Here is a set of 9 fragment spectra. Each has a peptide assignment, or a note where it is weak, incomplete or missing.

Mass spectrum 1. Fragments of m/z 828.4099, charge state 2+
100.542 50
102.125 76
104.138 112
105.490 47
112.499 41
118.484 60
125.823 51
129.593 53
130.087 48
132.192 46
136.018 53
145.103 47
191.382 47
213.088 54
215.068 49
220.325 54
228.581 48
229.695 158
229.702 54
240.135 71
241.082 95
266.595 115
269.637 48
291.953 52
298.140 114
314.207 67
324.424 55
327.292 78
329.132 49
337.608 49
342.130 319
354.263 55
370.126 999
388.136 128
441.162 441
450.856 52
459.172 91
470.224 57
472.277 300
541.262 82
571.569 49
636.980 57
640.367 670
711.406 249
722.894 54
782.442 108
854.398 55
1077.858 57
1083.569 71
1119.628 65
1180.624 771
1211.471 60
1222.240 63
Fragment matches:
  472.28 y4
  640.37 y6 +PA
  711.41 y7 +A
  782.44 y8 +A
  130.09 y1-NH3
  240.14 internal APA
Interpretation: M(+15.99)SETAPAAPAAPAPVEK with an M+2 precursor
Match confidence: doubtful
Competing matches: MSETAP(+15.99)AAPAAPAPVEK with an M+2 precursor (doubtful); MSETAPAAP(+15.99)AAPAPVEK with an M+2 precursor (doubtful)
These differ only in where the modification sits.
Observed mass: 1654.805 Da (M+2 peak)

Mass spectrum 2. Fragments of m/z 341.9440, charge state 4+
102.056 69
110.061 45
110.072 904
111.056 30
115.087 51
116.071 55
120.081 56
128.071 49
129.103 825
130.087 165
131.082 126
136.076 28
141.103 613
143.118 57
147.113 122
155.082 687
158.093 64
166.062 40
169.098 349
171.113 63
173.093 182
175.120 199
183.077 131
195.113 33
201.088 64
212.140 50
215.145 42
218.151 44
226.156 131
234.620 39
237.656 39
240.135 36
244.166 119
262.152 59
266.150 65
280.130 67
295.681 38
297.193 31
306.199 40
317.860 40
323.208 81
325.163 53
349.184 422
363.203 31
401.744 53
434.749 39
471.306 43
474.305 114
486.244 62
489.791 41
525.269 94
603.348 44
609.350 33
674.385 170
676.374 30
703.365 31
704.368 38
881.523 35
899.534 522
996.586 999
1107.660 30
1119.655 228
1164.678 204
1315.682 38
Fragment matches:
  147.11 y1 +K
  218.15 y2 +A
  474.31 y4 +AK(+57.02)
  237.66 y4++
  603.35 y5 +E
  674.39 y6 +A
  401.74 y7++ +K
  899.53 y8 +P
  996.59 y9 +P
  1164.68 y11 +PA
  201.09 b2 +EA
  129.10 y1-H2O
  130.09 y1-NH3
  881.52 y8-H2O
  489.79 y9-H2O++
  609.35 y12-H2O++
  183.08 b2-H2O
  280.13 b3-H2O
  102.06 a1
  173.09 a2
  240.14 internal APA
  266.15 internal PAP
  297.19 internal PKA
  323.21 internal PPK
  363.20 internal PAPP
Interpretation: EAPAPPKAEAK(+57.02)AK
Match confidence: leaning
Observed mass: 1363.747 Da

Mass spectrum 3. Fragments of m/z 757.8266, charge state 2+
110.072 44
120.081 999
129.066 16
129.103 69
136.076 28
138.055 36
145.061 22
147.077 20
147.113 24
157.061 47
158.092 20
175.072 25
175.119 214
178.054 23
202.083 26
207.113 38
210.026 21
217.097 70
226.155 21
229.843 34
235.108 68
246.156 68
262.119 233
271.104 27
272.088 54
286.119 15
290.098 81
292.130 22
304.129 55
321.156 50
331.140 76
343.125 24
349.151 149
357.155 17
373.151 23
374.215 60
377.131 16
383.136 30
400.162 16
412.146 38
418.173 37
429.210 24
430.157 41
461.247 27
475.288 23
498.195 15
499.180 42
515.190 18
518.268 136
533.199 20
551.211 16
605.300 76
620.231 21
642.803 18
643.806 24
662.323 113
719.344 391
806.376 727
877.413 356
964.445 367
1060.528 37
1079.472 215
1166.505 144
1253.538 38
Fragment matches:
  175.12 y1 +R
  246.16 y2 +A
  374.22 y3 +Q
  461.25 y4 +S
  518.27 y5 +G
  605.30 y6 +S
  662.32 y7 +G
  719.34 y8 +G
  806.38 y9 +S
  877.41 y10 +A
  964.45 y11 +S
  1079.47 y12 +N(+0.98)
  1166.51 y13 +S
  1253.54 y14 +S
  262.12 b3 +GGF
  349.15 b4 +S
  551.21 b6 +SN(+0.98)
  158.09 y1-NH3
  331.14 b4-H2O
  418.17 b5-H2O
  533.20 b6-H2O
  620.23 b7-H2O
  321.16 a4
  145.06 internal SG
  147.08 internal SS-CO
  157.06 internal SS-H2O
  175.07 internal SS
  202.08 internal SGG
  207.11 internal FS-CO
  217.10 internal FS-H2O
  235.11 internal FS
  272.09 internal SSN(+0.98)-H2O
  290.10 internal SSN(+0.98)
  292.13 internal GFS
  377.13 internal SSN(+0.98)S
  120.08 F immonium
Interpretation: GGFSSN(+0.98)SASGGSGSQAR
Match confidence: confident
Observed mass: 1513.639 Da
Order not fixed by the main ion series: G1-F3

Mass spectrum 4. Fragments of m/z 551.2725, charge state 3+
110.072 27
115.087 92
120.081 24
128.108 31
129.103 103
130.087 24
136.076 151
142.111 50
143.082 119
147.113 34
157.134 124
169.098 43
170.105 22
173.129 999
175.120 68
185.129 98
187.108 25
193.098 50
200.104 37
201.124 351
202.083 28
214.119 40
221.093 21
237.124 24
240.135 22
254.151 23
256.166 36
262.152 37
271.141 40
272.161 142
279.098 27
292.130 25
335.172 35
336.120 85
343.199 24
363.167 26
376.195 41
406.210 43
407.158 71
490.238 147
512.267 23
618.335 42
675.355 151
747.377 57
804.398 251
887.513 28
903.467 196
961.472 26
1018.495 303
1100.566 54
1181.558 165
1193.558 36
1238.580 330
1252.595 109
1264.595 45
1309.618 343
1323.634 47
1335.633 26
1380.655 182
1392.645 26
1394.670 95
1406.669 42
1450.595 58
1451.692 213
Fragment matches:
  175.12 y1 +R
  262.15 y2 +S
  376.20 y3 +N
  490.24 y4 +N
  675.36 y5 +K(+57.02)
  804.40 y6 +E
  903.47 y7 +V
  1018.50 y8 +D
  1181.56 y9 +Y
  1238.58 y10 +G
  1309.62 y11 +A
  1380.66 y12 +A
  1451.69 y13 +A
  201.12 b2 +SL
  272.16 b3 +A
  343.20 b4 +A
  254.15 b3-H2O
  173.13 a2
  115.09 internal AA-CO
  143.08 internal AA
  157.13 internal LA-CO
  185.13 internal LA
  193.10 internal GY-CO
  200.10 internal AAG
  202.08 internal NS
  214.12 internal AAA
  221.09 internal GY
  256.17 internal LAA
  271.14 internal AAAG
  279.10 internal YD
  292.13 internal AGY
  336.12 internal GYD
  363.17 internal AAGY
  407.16 internal AGYD
  136.08 Y immonium
Interpretation: SLAAAGYDVEK(+57.02)NNSR
Match confidence: tentative
Competing matches: SLAAAGYDVE(+57.02)KNNSR (doubtful)
These differ only in where the modification sits.
Observed mass: 1650.796 Da

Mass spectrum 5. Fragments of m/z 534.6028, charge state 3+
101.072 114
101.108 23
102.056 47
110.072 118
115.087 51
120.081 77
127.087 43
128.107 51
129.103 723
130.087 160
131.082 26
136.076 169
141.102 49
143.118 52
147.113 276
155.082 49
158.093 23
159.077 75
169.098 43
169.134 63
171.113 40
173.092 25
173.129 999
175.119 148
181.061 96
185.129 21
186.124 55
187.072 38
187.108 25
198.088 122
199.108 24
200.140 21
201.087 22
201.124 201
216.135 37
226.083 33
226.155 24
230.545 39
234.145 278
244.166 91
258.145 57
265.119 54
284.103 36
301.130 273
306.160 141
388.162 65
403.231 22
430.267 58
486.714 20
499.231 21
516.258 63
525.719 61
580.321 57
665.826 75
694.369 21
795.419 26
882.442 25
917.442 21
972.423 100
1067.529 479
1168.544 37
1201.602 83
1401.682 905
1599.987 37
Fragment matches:
  147.11 y1 +K
  234.15 y2 +S
  430.27 y4 +PV
  917.44 y8
  1201.60 y10 +QR
  665.83 y11++ +E
  1401.68 y12 +A
  201.12 b2 +TV
  129.10 y1-H2O
  130.09 y1-NH3
  216.14 y2-H2O
  173.13 a2
  244.17 a3
  143.12 internal VA-CO
  169.10 internal VS-H2O
  171.11 internal VA
  173.09 internal AE-CO
  187.11 internal VS
  201.09 internal AE
  101.07 Q immonium
  101.11 K immonium
  102.06 E immonium
Interpretation: TVAEQRPE(+14.02)SC(+57.02)PVSK
Match confidence: leaning
Observed mass: 1600.787 Da

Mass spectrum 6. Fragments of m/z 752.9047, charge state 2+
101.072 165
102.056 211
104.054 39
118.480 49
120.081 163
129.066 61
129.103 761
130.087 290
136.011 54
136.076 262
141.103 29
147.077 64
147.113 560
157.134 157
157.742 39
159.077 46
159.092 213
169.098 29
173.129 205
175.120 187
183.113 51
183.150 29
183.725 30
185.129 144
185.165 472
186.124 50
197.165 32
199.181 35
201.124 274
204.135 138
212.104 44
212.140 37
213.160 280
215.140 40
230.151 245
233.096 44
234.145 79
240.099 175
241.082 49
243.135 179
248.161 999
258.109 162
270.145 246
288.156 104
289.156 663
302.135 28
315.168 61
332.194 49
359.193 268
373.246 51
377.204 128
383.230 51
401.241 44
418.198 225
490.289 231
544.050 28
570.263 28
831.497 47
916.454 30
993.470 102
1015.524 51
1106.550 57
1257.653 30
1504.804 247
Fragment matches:
  147.11 y1 +K
  248.16 y2 +T
  377.20 y3 +E
  490.29 y4 +L
  831.50 y7 +NKV
  289.16 b2 +(+27.99)-FL
  418.20 b3 +E
  916.45 b7
  1015.52 b8 +V
  1257.65 b10 +LE
  129.10 y1-H2O
  130.09 y1-NH3
  230.15 y2-H2O
  359.19 y3-H2O
  1504.80 precursor
  101.07 Q immonium
  102.06 E immonium
  120.08 F immonium
Interpretation: (+27.99)-FLEQQNKVLETK
Match confidence: fairly confident
Observed mass: 1503.795 Da
Order not fixed by the main ion series: F1-L2, N6-K7

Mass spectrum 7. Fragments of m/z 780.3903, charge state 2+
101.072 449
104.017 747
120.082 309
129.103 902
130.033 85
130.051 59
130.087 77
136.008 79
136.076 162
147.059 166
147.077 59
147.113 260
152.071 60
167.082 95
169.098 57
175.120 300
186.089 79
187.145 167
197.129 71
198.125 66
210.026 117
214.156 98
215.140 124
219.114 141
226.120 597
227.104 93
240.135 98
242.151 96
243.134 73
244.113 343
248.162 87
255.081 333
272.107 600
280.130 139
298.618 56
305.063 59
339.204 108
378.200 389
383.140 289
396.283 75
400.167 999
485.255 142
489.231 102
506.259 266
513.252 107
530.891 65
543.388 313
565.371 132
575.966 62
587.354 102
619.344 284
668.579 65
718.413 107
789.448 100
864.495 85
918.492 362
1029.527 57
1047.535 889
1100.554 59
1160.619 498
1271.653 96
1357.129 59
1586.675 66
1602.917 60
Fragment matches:
  147.11 y1 +K
  378.20 y4 +SGS
  506.26 y5 +Q
  619.34 y6 +I
  718.41 y7 +V
  789.45 y8 +A
  918.49 y9 +E
  1047.54 y10 +E
  1160.62 y11 +I
  272.11 b2 +C(+71.04)P
  400.17 b3 +Q
  513.25 b4 +I
  129.10 y1-H2O
  130.09 y1-NH3
  489.23 y5-NH3
  1029.53 y10-H2O
  1271.65 y12-NH3
  383.14 b3-NH3
  147.06 a1
  244.11 a2
  485.26 a4
  198.13 internal PQ-CO
  214.16 internal QI-CO
  215.14 internal IE-CO
  226.12 internal PQ
  242.15 internal QI
  243.13 internal IE
  339.20 internal PQI
  101.07 Q immonium
Interpretation: C(+71.04)PQIEEAVIQSGSK
Match confidence: leaning
Observed mass: 1558.766 Da

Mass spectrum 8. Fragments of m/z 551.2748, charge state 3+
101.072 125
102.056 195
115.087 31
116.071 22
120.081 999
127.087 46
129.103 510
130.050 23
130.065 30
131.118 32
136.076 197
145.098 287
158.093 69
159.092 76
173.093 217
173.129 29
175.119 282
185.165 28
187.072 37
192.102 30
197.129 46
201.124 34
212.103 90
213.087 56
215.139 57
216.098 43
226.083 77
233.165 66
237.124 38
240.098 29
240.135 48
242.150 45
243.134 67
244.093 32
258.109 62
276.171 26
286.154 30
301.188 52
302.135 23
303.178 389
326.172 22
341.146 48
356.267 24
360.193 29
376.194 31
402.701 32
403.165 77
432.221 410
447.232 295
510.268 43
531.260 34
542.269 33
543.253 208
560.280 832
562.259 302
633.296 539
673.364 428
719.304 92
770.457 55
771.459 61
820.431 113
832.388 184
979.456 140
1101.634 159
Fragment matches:
  175.12 y1 +R
  303.18 y3 +GA
  432.22 y4 +E
  560.28 y5 +Q
  673.36 y6 +I
  820.43 y7 +F
  173.09 b2 +TA
  302.14 b3 +E
  719.30 b6 +KC(+71.04)D
  832.39 b7 +L
  979.46 b8 +F
  158.09 y1-NH3
  286.15 y3-NH3
  542.27 y5-H2O
  543.25 y5-NH3
  145.10 a2
  187.07 internal EG
  240.10 internal QE-H2O
  242.15 internal IQ
  258.11 internal QE
  403.17 internal C(+71.04)DL
  531.26 internal KC(+71.04)DL
  101.07 Q immonium
  102.06 E immonium
  120.08 F immonium
Interpretation: TAEKC(+71.04)DLFIQEGAR
Match confidence: leaning
Observed mass: 1650.803 Da

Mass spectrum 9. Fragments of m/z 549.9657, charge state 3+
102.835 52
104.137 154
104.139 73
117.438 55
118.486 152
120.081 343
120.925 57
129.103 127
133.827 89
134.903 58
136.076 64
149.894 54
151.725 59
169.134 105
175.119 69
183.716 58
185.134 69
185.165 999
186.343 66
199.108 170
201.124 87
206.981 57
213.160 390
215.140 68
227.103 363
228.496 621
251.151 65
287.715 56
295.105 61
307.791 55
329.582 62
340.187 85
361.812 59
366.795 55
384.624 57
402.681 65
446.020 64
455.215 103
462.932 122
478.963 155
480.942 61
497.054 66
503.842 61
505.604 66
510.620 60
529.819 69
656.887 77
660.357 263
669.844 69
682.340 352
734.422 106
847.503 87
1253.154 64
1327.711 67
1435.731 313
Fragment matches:
  682.34 y6
  669.84 y12++
  1435.73 y13 +P
  213.16 b2 +LV
  1327.71 b12
  129.10 y1-H2O
  185.17 a2
  340.19 internal PEL
  455.22 internal PELD
Interpretation: LVPELDTVVPLESSK plus a sodium ion in place of a proton (+21.982 Da), site not determined
Match confidence: tentative
Observed mass: 1646.875 Da

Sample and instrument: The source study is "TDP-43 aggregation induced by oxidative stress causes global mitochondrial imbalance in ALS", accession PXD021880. The sample was prepared from Mus musculus. Digestion of the proteins employed trypsin. For these measurements the instrument was Q Exactive HF. Fragment peaks have been charge-reduced to 1+ wherever their charge could be determined.